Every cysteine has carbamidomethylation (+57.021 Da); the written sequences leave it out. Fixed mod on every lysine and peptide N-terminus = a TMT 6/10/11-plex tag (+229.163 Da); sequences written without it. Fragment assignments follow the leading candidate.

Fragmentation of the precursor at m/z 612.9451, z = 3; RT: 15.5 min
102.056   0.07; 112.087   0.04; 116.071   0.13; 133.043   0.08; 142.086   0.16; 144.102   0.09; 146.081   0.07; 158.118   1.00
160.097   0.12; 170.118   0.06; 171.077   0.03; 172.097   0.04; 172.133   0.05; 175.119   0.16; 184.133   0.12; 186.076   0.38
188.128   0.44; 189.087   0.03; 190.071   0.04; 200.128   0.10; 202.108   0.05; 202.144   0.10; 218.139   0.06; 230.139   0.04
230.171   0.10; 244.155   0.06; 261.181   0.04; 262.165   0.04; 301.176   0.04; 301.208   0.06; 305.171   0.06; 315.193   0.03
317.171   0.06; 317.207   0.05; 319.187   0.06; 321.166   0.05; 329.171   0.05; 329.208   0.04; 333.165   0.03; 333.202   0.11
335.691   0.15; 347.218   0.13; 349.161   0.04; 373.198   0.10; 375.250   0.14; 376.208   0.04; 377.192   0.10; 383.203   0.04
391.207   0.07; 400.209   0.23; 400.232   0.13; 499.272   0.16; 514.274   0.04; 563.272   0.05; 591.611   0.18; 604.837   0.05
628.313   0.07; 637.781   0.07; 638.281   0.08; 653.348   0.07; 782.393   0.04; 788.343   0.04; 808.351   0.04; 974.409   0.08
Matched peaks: {"y1 +R": 175.119, "y3 +PQ": 400.232, "y6^2 +GGR": 335.691, "y7^2 +E": 400.209, "y11^2": 637.781, "b1 +A": 301.208, "b3 +M(ox)D": 563.272, "y3-NH3": 383.203, "y6-NH3": 653.348, "y7-NH3": 782.393, "y7-H2O^2": 391.207, "b3-CH4SO": 499.272, "b4-CH4SO": 628.313, "b5-CH4SO": 788.343, "b7-CH4SO": 974.409, "prec-CH4SO^3": 591.611, "immonium E": 102.056, "immonium R-NH3": 112.087, "immonium C(cam)": 133.043, "whole tag": 230.171, "y11^2 iso1": 638.281}
Peptide call: AM(ox)DECADEGGRPQR
Confidence: fair, 80%

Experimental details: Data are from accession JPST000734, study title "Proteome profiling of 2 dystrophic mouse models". organism=Mus musculus. Experimental condition: strain: C57BL/6 background; material: tibialis anterior muscle; health: mixed: healthy and Duchenne muscular dystrophy models; time: 16 weeks of age; multiplexed genotypes: wild type, mdx, mdx52 (3 mice each); fraction: IEF fraction 36. For digestion, trypsin was used. Run on Q Exactive, fragmented with HCD.